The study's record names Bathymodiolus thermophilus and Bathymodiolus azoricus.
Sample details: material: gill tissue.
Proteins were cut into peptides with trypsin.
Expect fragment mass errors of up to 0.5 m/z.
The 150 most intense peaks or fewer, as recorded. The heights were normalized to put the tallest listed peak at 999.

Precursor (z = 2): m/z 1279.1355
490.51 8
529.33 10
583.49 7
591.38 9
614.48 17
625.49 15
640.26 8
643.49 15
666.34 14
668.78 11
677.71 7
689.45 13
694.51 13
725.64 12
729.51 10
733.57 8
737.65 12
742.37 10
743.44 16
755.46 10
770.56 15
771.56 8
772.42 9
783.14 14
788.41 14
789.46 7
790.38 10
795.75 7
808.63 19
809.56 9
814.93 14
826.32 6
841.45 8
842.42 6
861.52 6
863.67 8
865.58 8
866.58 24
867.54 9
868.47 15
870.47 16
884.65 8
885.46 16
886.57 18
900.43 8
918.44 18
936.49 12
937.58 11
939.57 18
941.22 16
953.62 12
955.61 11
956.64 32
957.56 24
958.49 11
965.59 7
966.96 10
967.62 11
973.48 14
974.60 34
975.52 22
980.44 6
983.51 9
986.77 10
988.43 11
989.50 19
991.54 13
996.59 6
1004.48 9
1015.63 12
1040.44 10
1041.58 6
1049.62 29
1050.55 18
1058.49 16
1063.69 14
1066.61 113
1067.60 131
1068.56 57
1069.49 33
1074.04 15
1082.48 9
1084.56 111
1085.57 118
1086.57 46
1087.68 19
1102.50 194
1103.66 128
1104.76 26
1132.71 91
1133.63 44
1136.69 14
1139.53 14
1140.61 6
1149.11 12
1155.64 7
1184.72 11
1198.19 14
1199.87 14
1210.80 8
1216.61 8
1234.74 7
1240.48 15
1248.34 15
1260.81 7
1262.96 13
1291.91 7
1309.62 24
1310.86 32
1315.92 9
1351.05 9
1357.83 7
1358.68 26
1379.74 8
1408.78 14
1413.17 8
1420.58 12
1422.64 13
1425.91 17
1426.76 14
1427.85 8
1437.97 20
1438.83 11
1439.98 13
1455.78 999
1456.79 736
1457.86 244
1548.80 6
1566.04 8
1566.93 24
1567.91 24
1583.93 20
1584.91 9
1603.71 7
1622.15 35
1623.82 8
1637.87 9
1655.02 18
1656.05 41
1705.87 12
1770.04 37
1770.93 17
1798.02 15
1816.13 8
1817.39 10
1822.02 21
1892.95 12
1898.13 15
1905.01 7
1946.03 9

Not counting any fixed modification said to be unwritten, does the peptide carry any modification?
Negative.

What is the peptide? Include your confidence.
ITTVNMQDAQPPEPVQAAFSDAVK - almost certain, 99%

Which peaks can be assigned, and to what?
956.64 [b9-H2O], 974.60 [b9], 975.52 [b9 M+1], 1084.56 [b10-H2O], 1085.57 [b10-NH3], 1086.57 [b10-NH3 M+1], 1102.50 [b10], 1103.66 [b10 M+1], 1132.71 [y11], 1133.63 [y11 M+1], 1358.68 [y13], 1437.97 [y14-H2O], 1438.83 [y14-H2O M+1], 1455.78 [y14], 1456.79 [y14 M+1], 1566.93 [y15-NH3], 1567.91 [y15-NH3 M+1], 1583.93 [y15], 1584.91 [y15 M+1], 1770.04 [y17], 1770.93 [y17 M+1]

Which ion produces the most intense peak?
That's y14 at m/z 1455.78, in other words the last 14 residues (PPEPVQAAFSDAVK), charge 1+.

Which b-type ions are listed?
b9 and b10.

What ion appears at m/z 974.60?
The signal at m/z 974.60 corresponds to b9, namely the first 9 residues (ITTVNMQDA), charge 1+.

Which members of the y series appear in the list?
y11, y13, y14, y15 and y17.